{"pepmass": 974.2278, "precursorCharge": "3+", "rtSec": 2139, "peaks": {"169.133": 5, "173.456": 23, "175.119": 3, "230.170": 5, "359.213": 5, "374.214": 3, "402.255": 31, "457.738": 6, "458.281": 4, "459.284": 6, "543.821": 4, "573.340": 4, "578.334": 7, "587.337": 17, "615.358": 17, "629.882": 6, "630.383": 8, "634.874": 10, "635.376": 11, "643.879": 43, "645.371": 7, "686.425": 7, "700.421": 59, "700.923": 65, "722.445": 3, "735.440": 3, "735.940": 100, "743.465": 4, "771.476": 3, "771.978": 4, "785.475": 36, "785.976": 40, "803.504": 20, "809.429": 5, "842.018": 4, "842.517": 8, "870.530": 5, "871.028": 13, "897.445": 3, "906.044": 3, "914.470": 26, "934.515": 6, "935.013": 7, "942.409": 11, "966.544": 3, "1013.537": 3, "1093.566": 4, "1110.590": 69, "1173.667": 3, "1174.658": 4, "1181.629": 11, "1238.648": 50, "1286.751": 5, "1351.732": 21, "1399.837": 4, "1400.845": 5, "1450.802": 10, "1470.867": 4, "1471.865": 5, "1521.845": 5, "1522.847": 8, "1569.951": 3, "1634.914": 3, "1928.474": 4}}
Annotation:
* 175.12 = y1
* 374.21 = y3
* 615.36 = y5
* 914.47 = y8
* 457.74 = y8²⁺
* 1013.54 = y9
* 1110.59 = y10
* 1181.63 = y11
* 1238.65 = y12
* 1351.73 = y13
* 1450.80 = y14
* 1521.85 = y15
* 1634.91 = y16
* 803.50 = b3
* 402.26 = b3²⁺
* 543.82 = b5²⁺
* 1173.67 = b6
* 587.34 = b6²⁺
* 1286.75 = b7
* 643.88 = b7²⁺
* 1399.84 = b8
* 700.42 = b8²⁺
* 1470.87 = b9
* 735.94 = b9²⁺
* 1569.95 = b10
* 785.48 = b10²⁺
* 842.02 = b11²⁺
* 870.53 = b12²⁺
* 906.04 = b13²⁺
* 897.45 = y8-NH3
* 1093.57 = y10-NH3
* 578.33 = b6-H2O²⁺
* 634.87 = b7-H2O²⁺
* 230.17 = whole tag
* 635.38 = b7-H2O²⁺ 13C
* 700.92 = b8²⁺ 13C
* 785.98 = b10²⁺ 13C
* 1400.85 = b8 13C
* 1471.87 = b9 13C
* 1522.85 = y15 13C
Plausible peptides:
#1 [TMT6plex]-K[TMT6plex]TDPWSLLAVLGAPVPSDLQAQR - confident
Mods: a TMT 6/10/11-plex tag on the N-terminus and a TMT 6/10/11-plex tag on K1 | Error: +1.0 ppm | Bond coverage: 15 of 22 | Protein match: Superkiller complex protein 2 (SKIC2, Q15477) | Residues: 84-106 | Taxon: Homo sapiens | Precursor neutral mass: 2919.662 Da

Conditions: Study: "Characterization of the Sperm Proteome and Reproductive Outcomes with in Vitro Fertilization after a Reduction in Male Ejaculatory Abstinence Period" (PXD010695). Source organism: Homo sapiens. Sample details: material: sperm from semen; clinical group: normal. Peptides were produced with trypsin as the protease. Mass spectrometer: Orbitrap Fusion. Fragmentation method: HCD.